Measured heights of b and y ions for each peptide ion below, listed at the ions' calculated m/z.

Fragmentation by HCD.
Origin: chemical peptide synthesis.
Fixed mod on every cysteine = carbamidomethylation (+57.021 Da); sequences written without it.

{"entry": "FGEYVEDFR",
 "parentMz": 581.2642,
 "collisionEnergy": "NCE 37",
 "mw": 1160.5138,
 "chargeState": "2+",
 "peak_mz": [322.187, 205.097, 828.389, 665.325, 1014.453, 566.257, 334.140, 175.119, 437.214, 957.431, 497.203, 333.166],
 "RelativeIntensity": [1000, 353, 292, 271, 259, 198, 167, 107, 104, 92, 17, 6],
 "label": ["y2", "b2", "y6", "y5", "y8", "y4", "b3", "y1", "y3", "y7", "b4", "y5²⁺"]}

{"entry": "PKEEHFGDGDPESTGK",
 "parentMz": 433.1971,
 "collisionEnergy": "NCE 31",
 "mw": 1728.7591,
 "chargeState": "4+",
 "peak_mz": [556.736, 392.214, 204.134, 309.658, 499.222, 147.113, 521.257, 305.182, 470.712, 621.299, 618.309, 226.155, 1112.464, 605.262, 413.198, 768.367, 384.687, 355.198, 484.240, 311.153, 333.151, 196.611],
 "RelativeIntensity": [1000, 708, 365, 314, 276, 216, 214, 170, 139, 125, 117, 104, 72, 71, 60, 48, 48, 34, 34, 27, 19, 8],
 "label": ["b10²⁺", "y4", "y2", "y6²⁺", "b9²⁺", "y1", "y5", "y3", "b8²⁺", "b5", "y6", "b2", "b10", "b11²⁺", "b7²⁺", "b6", "b6²⁺", "b3", "b4", "b5²⁺", "b9³⁺", "y4²⁺"]}

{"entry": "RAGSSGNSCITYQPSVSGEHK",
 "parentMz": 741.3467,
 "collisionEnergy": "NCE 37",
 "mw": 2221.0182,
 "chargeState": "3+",
 "peak_mz": [840.421, 877.358, 717.327, 557.268, 630.295, 284.172, 359.167, 1091.490, 546.249, 743.368, 990.442, 1131.543, 1232.591, 470.236, 656.336, 516.253, 147.113, 420.714, 207.111, 1254.553, 459.231, 1382.612, 372.199, 315.651, 439.183],
 "RelativeIntensity": [1000, 444, 288, 268, 236, 230, 221, 209, 183, 173, 160, 117, 115, 109, 109, 92, 44, 43, 40, 39, 37, 34, 31, 30, 28],
 "label": ["y8", "b9", "b8", "y5", "b7", "y2", "b8²⁺", "b11", "b11²⁺", "y7", "b10", "y10", "y11", "y4", "y6", "b6", "y1", "y8²⁺", "y3²⁺", "b12", "b5", "b13", "b4", "b7²⁺", "b9²⁺"]}

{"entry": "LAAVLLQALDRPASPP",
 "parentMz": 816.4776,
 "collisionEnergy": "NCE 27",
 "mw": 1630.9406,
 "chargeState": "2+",
 "peak_mz": [213.123, 1419.832, 1051.553, 923.495, 852.457, 468.318, 355.234, 739.373, 256.166, 468.245, 1277.721, 1332.800, 624.346, 780.498, 709.461, 581.402, 300.155],
 "RelativeIntensity": [1000, 642, 347, 271, 266, 238, 212, 166, 116, 107, 106, 93, 89, 87, 65, 65, 62],
 "label": ["y2", "b14", "y10", "y9", "y8", "b5", "b4", "y7", "b3", "y5", "y12", "b13", "y6", "b8", "b7", "b6", "y3"]}

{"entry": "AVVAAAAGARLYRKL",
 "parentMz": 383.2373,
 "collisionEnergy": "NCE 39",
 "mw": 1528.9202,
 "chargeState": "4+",
 "peak_mz": [171.113, 595.362, 630.880, 559.843, 524.325, 488.806, 692.445, 579.361, 260.197, 270.181, 341.218, 416.298, 132.102, 460.295],
 "RelativeIntensity": [1000, 737, 650, 640, 483, 321, 258, 220, 152, 133, 57, 54, 54, 44],
 "label": ["b2", "y11²⁺", "y12²⁺", "y10²⁺", "y9²⁺", "y8²⁺", "y5", "y4", "y2", "b3", "b4", "y3", "y1", "y7²⁺"]}

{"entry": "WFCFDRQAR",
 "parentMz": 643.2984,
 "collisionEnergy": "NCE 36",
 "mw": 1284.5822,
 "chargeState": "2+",
 "peak_mz": [265.662, 175.119, 550.259, 530.316, 374.215, 334.155, 476.725, 246.156, 494.186, 1111.478, 912.382, 396.709, 952.442, 792.411, 645.343, 756.281],
 "RelativeIntensity": [1000, 757, 395, 361, 345, 249, 160, 146, 143, 124, 105, 97, 77, 36, 36, 20],
 "label": ["y4²⁺", "y1", "y8²⁺", "y4", "y3", "b2", "y7²⁺", "y2", "b3", "b8", "b6", "y6²⁺", "y7", "y6", "y5", "b5"]}

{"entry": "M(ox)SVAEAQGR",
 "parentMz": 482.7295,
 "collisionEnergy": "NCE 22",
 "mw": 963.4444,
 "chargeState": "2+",
 "peak_mz": [631.316, 334.143, 235.075, 730.384, 560.279, 431.236, 405.180, 817.416, 360.199, 232.140, 534.223, 365.696, 175.119, 733.319, 605.260],
 "RelativeIntensity": [1000, 490, 395, 344, 308, 302, 121, 108, 96, 75, 68, 26, 26, 17, 15],
 "label": ["y6", "b3", "b2", "y7", "y5", "y4", "b4", "y8", "y3", "y2", "b5", "y7²⁺", "y1", "b7", "b6"]}